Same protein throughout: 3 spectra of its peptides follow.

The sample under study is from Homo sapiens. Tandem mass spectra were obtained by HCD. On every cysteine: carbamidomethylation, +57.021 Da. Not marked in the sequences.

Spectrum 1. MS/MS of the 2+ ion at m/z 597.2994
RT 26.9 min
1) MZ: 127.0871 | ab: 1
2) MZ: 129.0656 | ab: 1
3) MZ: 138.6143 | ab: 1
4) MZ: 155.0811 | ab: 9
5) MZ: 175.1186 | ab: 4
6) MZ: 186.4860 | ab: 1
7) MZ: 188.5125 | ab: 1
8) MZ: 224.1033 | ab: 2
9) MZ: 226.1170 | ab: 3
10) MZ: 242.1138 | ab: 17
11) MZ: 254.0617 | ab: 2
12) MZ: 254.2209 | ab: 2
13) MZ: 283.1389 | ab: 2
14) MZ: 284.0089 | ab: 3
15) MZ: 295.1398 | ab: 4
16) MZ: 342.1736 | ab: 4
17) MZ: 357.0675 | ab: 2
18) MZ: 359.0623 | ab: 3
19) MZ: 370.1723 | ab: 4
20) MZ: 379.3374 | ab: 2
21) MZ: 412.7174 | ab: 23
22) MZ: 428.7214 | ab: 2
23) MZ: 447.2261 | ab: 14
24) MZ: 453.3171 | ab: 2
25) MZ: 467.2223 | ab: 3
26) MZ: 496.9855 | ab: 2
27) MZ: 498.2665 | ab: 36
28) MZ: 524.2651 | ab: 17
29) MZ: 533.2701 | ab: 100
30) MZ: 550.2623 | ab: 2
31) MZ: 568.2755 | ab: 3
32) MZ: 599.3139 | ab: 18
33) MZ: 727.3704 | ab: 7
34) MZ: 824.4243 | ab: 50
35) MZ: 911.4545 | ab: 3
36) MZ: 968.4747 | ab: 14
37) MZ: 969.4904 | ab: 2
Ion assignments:
175.1186  y1
498.2665  y4
599.3139  y5
727.3704  y6
824.4243  y7
412.7174  y7 2+
911.4545  y8
968.4747  y9
533.2701  y10 2+
129.0656  b2
226.1170  b3
283.1389  b4
370.1723  b5
467.2223  b6
447.2261  y8-H2O 2+
524.2651  y10-H2O 2+
342.1736  a5
127.0871  internal PG-CO
155.0811  internal PG
224.1033  internal PGS-H2O
242.1138  internal PGS
568.2755  internal PGSPQT
Sequence: GAPGSPQTPPER (firm, 99%)

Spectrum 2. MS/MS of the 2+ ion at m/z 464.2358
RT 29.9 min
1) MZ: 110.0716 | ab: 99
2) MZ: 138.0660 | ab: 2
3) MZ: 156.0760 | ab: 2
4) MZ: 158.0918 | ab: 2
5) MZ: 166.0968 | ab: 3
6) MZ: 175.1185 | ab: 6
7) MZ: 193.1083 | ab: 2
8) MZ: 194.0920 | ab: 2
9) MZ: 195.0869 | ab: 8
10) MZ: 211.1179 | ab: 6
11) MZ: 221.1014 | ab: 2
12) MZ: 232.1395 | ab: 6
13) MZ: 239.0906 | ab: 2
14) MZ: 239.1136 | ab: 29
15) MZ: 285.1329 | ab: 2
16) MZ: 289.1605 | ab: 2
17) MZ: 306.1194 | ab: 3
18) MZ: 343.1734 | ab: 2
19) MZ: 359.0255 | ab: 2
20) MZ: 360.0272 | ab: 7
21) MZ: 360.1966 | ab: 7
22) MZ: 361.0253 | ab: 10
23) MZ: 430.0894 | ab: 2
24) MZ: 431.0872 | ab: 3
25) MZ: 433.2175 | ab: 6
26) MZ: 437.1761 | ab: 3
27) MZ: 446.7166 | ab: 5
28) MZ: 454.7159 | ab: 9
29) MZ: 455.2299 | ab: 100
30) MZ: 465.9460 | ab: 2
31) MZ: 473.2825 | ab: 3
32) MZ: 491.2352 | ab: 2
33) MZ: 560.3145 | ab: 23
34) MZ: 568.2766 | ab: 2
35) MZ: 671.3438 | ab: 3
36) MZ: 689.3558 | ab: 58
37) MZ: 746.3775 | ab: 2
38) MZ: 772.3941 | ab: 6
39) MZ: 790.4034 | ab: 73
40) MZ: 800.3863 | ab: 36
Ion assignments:
175.1185  y1
232.1395  y2
360.1966  y3
473.2825  y4
560.3145  y5
689.3558  y6
790.4034  y7
239.1136  b2
568.2766  b5
158.0918  y1-NH3
343.1734  y3-NH3
671.3438  y6-H2O
772.3941  y7-H2O
221.1014  b2-H2O
437.1761  b4-H2O
211.1179  a2
455.2299  p-H2O 2+
110.0716  imm H
Sequence: HTESLQGR (firm, 99%)

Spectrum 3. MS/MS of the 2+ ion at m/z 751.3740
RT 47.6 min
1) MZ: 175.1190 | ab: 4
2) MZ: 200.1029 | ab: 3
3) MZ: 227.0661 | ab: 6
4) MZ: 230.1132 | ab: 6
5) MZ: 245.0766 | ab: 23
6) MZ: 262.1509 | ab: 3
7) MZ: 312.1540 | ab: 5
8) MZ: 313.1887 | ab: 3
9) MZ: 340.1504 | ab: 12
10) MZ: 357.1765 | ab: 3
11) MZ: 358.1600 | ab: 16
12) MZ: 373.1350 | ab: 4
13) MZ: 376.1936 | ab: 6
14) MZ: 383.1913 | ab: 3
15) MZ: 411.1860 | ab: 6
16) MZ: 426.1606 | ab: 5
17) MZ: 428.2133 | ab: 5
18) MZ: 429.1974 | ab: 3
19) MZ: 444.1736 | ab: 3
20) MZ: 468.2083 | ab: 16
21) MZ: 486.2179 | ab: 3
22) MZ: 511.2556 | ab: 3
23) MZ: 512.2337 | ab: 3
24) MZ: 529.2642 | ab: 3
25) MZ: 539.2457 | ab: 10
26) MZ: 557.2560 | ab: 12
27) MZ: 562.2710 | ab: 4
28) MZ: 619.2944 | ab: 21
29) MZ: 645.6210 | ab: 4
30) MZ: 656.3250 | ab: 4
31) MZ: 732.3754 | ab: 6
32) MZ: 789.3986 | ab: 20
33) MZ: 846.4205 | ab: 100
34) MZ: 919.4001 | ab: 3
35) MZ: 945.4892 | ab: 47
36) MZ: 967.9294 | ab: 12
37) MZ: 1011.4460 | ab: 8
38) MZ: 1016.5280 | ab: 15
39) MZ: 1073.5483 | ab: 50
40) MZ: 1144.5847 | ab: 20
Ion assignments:
175.1190  y1
262.1509  y2
376.1936  y3
562.2710  y4
619.2944  y5
732.3754  y6
789.3986  y7
846.4205  y8
945.4892  y9
1016.5280  y10
1073.5483  y11
1144.5847  y12
245.0766  b2
358.1600  b3
429.1974  b4
486.2179  b5
557.2560  b6
656.3250  b7
227.0661  b2-H2O
340.1504  b3-H2O
411.1860  b4-H2O
468.2083  b5-H2O
539.2457  b6-H2O
529.2642  a6
200.1029  internal AGA
313.1887  internal LAGA
357.1765  internal DLAG
Sequence: EDLAGAVGGLGWNSR (firm, 99%)

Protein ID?
Protein HEXIM2 (HEXIM2, Q96MH2).

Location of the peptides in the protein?
GAPGSPQTPPER (25-36), EDLAGAVGGLGWNSR (56-70), HTESLQGR (201-208).

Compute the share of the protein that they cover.
12% (35 of 286 residues).